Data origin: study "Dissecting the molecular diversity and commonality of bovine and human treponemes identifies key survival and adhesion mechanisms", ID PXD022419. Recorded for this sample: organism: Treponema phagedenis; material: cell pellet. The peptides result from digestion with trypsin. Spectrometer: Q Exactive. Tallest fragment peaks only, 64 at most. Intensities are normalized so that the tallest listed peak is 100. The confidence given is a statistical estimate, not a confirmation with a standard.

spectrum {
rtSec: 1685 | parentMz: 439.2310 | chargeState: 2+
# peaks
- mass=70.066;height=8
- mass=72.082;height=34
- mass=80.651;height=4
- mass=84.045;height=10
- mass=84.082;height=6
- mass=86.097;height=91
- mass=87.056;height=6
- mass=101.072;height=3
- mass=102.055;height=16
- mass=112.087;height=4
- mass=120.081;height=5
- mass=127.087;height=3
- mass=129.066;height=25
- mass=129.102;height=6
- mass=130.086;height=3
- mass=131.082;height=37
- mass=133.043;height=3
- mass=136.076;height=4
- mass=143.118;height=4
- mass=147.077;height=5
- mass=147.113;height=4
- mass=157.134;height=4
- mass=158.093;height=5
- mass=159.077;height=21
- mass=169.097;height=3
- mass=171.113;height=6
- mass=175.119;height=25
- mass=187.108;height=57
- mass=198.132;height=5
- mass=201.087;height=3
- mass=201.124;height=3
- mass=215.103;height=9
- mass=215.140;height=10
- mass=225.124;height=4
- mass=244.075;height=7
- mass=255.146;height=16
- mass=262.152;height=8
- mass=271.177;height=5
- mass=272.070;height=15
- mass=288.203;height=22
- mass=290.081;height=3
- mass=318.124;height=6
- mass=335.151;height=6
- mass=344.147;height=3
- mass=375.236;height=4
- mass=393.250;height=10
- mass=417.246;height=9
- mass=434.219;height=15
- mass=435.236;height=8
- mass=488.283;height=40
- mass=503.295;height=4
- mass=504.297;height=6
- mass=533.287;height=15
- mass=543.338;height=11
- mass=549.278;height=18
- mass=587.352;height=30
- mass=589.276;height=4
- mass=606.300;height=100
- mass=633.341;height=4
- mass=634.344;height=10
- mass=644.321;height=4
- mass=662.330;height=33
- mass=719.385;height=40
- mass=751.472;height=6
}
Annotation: 175.119 (y1 +R), 435.236 (y3 +YP), 549.278 (y4 +N), 719.385 (y6 +LG), 159.077 (b2 +SA), 158.093 (y1-NH3), 255.146 (y2-NH3), 589.276 (y5-NH3), 131.082 (a2), 143.118 (internal LG-CO), 171.113 (internal LG), 70.066 (immonium P), 86.097 (immonium L/I), 87.056 (immonium N), 112.087 (immonium R-NH3), 136.076 (immonium Y)
Candidates, best first: {"SALGNYPR": "99%"}
Modifications: none
Share of listed intensity explained: 33%
Cleavages seen: 4 of 7
Measured neutral mass: 876.447 Da
Stretches of unproven order: S1-A2, L3-G4, Y6-P7